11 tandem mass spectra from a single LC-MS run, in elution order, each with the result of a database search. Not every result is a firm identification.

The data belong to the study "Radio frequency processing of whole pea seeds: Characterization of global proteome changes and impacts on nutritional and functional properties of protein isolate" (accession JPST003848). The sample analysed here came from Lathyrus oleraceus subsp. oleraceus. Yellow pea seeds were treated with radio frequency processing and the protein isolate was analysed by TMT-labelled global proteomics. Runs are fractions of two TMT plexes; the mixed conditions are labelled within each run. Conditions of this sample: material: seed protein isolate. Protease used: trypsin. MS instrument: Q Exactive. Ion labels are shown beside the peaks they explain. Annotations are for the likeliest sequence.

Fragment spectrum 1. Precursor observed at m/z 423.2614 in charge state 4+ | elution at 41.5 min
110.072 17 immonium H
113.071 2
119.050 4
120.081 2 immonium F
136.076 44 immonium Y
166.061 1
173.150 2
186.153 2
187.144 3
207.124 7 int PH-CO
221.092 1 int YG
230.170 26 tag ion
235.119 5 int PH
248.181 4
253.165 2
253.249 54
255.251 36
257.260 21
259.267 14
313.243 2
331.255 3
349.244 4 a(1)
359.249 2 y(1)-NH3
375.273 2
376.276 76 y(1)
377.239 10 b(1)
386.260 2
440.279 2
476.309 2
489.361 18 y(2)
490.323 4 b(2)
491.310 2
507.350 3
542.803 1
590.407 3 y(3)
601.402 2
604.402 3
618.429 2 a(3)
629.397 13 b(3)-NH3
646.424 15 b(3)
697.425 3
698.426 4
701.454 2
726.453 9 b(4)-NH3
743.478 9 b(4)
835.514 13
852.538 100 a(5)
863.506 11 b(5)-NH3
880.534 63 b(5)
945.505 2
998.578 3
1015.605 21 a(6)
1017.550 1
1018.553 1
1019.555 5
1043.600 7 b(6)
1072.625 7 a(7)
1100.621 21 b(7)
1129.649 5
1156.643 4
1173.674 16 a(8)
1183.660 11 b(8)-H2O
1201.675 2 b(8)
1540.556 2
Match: [TMT6plex]-FLRPHYGTLK[TMT6plex] (confidence 99%)
Modified residues: a TMT 6/10/11-plex tag on the N-terminus and a TMT 6/10/11-plex tag on K10 | Calculated monoisotopic mass: 1689.0132 Da | Order not fixed by the main ion series: none

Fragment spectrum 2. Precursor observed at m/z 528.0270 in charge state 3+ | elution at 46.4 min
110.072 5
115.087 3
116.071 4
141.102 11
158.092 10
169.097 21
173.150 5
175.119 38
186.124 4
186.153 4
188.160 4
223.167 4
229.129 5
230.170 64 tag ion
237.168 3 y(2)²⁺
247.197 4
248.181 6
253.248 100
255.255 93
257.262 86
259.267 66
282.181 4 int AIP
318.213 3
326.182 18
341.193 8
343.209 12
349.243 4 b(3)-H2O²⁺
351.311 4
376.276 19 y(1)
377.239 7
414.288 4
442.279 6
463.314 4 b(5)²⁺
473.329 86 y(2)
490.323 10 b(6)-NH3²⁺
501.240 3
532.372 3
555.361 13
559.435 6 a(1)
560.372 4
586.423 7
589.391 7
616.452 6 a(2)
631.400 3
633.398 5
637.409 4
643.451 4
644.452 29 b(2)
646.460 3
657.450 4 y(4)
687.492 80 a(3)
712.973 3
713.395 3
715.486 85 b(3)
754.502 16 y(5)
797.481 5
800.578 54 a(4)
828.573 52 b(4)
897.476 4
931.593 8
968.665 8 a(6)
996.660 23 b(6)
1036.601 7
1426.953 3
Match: [TMT6plex]-K[TMT6plex]GAIPALPK[TMT6plex] (confidence 99%)
Modified residues: a TMT 6/10/11-plex tag on the N-terminus, a TMT 6/10/11-plex tag on K1 and a TMT 6/10/11-plex tag on K9 | Calculated monoisotopic mass: 1581.0586 Da | Protein match: fructokinase (KIW84_057973, A0A9D4X4P7) | Order not fixed by the main ion series: K1-G2

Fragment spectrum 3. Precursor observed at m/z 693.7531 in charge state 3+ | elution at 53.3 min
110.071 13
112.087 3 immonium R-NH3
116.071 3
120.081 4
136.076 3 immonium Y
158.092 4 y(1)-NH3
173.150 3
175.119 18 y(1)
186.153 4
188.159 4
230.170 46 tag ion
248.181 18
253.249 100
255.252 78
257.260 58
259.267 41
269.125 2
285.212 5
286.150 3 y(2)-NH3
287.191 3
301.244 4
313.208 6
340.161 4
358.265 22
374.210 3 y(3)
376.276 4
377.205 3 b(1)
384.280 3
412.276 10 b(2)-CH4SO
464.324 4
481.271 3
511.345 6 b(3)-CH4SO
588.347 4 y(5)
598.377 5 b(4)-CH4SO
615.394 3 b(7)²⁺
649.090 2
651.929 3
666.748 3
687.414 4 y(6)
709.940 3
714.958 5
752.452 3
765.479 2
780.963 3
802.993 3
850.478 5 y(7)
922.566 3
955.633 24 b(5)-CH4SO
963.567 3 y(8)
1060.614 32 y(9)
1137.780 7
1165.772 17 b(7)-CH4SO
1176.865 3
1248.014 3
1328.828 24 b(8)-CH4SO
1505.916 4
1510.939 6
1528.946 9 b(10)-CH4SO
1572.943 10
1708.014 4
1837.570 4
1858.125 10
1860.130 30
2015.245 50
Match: [TMT6plex]-M[Oxidation]VVSK[TMT6plex]PLYVTLAQR (confidence 90%)
Modified residues: a TMT 6/10/11-plex tag on the N-terminus, oxidation on M1 and a TMT 6/10/11-plex tag on K5 | Calculated monoisotopic mass: 2078.2328 Da | Protein match: Polyadenylate-binding protein (KIW84_073253, A0A9D4VN47) | Order not fixed by the main ion series: V2-K5, T10-L11, A12-Q13

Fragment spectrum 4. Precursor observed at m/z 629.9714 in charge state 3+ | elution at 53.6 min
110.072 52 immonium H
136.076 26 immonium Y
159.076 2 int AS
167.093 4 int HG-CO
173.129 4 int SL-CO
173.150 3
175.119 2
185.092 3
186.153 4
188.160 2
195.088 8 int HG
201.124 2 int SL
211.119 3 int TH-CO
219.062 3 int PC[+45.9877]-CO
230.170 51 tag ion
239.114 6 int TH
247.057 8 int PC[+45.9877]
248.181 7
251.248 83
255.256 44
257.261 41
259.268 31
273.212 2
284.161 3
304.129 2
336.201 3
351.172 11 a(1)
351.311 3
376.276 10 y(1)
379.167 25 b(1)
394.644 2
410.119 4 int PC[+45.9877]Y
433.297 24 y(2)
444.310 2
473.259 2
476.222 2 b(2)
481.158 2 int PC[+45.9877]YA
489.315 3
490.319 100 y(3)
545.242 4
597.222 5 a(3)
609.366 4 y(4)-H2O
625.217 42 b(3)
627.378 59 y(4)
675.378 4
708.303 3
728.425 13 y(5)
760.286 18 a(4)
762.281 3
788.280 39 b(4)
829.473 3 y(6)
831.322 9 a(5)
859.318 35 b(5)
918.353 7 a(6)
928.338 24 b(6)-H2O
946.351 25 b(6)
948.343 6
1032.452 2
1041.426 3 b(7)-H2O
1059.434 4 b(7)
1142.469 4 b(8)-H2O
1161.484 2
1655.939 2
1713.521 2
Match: [+229.1629]-C[+45.9877]PC[+45.9877]YASLTTHGGK[+229.1629] (confidence 90%)

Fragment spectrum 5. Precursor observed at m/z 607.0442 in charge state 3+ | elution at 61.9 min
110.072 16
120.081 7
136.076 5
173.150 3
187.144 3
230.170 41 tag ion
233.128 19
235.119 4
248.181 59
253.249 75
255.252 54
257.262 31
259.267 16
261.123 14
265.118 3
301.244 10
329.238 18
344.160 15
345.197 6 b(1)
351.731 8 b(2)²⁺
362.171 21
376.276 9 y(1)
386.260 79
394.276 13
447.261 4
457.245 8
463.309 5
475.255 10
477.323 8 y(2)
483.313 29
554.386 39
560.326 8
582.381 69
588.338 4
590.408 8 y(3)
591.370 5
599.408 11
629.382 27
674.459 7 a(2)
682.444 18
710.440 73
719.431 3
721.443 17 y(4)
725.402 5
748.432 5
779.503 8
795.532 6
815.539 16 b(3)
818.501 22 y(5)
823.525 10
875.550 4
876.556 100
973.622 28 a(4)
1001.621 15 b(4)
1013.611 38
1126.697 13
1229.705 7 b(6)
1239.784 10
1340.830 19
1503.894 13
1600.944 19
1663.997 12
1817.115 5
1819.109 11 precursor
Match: [TMT6plex]-DK[TMT6plex]LWPMLTK[TMT6plex] (confidence 90%)
Modified residues: a TMT 6/10/11-plex tag on the N-terminus, a TMT 6/10/11-plex tag on K2 and a TMT 6/10/11-plex tag on K9 | Calculated monoisotopic mass: 1818.1046 Da | Order not fixed by the main ion series: none

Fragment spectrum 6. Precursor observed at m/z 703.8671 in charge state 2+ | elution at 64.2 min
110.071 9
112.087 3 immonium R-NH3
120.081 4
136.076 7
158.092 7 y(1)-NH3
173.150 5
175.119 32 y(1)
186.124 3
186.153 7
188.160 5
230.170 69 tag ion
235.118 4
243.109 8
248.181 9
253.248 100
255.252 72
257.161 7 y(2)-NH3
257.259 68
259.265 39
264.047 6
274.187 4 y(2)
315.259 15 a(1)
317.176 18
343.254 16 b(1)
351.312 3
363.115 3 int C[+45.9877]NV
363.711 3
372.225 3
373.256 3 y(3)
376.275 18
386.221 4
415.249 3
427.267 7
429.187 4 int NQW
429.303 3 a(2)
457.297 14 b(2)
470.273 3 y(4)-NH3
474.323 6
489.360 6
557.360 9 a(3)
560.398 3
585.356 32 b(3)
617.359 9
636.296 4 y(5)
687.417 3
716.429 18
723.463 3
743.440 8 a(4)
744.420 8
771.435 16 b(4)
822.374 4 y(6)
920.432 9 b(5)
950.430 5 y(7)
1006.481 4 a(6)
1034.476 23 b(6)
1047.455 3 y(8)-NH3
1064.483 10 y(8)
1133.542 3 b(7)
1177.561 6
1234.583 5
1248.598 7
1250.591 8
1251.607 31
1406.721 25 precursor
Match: [+229.1629]-LNQWC[+45.9877]NVVR (confidence 90%)

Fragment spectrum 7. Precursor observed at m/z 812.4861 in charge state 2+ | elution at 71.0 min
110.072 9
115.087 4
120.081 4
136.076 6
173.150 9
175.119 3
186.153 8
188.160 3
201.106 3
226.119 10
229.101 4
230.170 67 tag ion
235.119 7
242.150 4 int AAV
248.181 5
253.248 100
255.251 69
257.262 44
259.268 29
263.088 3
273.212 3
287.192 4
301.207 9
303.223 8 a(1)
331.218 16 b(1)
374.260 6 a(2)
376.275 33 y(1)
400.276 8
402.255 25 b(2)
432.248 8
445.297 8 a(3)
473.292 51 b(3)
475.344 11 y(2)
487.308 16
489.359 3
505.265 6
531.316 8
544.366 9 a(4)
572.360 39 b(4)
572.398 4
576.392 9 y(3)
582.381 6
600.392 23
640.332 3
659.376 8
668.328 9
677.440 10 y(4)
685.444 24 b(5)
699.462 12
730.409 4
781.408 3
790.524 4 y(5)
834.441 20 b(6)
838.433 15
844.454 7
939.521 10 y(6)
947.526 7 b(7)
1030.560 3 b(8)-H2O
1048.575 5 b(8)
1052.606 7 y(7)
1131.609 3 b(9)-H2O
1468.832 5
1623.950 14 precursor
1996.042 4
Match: [+229.1629]-TAAVLC[+45.9877]LTTVK[+229.1629] (confidence 90%)

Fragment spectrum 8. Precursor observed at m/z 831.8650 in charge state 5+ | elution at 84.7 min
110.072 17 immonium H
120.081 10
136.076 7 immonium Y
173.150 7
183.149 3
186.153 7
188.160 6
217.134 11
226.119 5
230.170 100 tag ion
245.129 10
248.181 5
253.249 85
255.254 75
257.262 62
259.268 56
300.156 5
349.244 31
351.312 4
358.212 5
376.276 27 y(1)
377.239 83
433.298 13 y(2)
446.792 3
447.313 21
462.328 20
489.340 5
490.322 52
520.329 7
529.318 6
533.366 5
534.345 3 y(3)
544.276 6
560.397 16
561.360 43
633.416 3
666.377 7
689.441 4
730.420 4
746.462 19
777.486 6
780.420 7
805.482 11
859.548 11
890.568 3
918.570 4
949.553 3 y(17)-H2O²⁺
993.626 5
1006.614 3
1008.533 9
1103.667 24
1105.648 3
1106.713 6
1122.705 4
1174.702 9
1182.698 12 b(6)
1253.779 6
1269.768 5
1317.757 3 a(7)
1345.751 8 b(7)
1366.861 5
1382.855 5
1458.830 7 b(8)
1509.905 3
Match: [TMT6plex]-HK[TMT6plex]VETEYLPLYSTYGLGLTTWSPLGSGVLTGK[TMT6plex] (confidence 60%)
Another precursor seems to contribute: [TMT6plex]-FIAPFLGELAK[TMT6plex] [z=2] - y(2) 447.313, b(2) 490.322, y(3) 560.397, b(3) 561.360, y(4) 689.441, y(5) 746.462, b(5) 805.482, y(6) 859.548, b(6) 918.570, y(7) 1006.614, y(8) 1103.667, y(9) 1174.702

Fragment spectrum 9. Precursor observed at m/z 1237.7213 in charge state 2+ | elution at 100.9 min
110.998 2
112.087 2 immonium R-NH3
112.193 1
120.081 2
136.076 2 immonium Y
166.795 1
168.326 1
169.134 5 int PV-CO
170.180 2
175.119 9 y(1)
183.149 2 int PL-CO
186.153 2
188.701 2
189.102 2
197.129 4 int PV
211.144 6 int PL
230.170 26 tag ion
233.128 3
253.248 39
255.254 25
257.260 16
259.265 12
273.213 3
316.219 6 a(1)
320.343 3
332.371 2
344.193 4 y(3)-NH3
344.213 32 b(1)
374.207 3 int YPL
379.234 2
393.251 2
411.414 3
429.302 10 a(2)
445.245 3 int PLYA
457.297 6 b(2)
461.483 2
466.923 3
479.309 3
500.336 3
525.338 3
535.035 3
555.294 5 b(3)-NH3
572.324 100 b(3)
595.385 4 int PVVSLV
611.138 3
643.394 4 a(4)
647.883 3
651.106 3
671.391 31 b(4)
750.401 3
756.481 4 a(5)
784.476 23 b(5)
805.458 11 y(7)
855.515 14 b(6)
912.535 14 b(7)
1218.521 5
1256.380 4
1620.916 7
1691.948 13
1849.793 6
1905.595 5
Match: [TMT6plex]-NIDVLAGPVVSLVYPLYASVR (confidence 90%)
Modified residues: a TMT 6/10/11-plex tag on the N-terminus | Calculated monoisotopic mass: 2473.4147 Da | Protein match: HVA22-like protein (KIW84_041679, A0A9D4XC91) | Order not fixed by the main ion series: P8-Y14, P15-V20

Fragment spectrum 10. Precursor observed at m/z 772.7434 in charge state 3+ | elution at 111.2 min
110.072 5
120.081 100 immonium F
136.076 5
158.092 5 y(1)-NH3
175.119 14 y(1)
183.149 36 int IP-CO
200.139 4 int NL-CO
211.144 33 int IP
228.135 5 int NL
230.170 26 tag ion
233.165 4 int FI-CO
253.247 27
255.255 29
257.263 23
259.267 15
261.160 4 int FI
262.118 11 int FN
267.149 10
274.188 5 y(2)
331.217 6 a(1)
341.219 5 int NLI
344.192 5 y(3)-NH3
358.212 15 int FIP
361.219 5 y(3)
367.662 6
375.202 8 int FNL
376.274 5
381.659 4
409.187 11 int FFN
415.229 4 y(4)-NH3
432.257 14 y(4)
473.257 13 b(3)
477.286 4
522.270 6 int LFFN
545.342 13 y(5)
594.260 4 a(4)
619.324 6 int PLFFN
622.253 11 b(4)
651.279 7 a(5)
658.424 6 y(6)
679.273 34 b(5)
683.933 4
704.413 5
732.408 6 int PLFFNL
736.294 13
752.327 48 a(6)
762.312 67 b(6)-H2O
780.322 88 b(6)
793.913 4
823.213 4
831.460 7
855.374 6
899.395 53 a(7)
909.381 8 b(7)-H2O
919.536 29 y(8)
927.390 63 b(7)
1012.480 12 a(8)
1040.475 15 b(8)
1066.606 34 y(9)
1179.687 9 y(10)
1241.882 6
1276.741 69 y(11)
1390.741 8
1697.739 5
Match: [+229.1629]-EGGC[+45.9877]GTFIPLFFNLIASVR (confidence 90%)
Protein match: Uncharacterized protein (KIW84_043309, A0A9D4XH58)

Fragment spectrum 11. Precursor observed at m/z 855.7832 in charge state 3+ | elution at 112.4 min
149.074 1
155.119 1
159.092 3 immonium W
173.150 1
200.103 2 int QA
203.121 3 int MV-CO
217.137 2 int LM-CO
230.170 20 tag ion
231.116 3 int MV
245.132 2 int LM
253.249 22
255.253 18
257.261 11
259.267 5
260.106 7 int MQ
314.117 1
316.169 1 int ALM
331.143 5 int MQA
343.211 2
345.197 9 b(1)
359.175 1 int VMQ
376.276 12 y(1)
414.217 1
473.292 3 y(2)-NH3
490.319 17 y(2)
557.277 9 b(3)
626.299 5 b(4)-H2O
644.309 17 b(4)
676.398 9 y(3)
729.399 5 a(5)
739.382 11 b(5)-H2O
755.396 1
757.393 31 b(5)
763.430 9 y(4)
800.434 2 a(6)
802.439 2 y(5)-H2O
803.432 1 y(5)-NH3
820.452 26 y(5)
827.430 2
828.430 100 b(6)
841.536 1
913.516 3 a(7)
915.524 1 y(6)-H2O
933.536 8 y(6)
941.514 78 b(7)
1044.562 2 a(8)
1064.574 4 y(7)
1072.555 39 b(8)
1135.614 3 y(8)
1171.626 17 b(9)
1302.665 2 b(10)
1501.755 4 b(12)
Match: [TMT6plex]-DPDSIALMVMQAMLGSWNK[TMT6plex] (confidence 99%)
Modified residues: a TMT 6/10/11-plex tag on the N-terminus and a TMT 6/10/11-plex tag on K19 | Calculated monoisotopic mass: 2564.3207 Da | Protein match: mitochondrial processing peptidase (KIW84_034697, A0A9D4Y4M4) | Order not fixed by the main ion series: P2-D3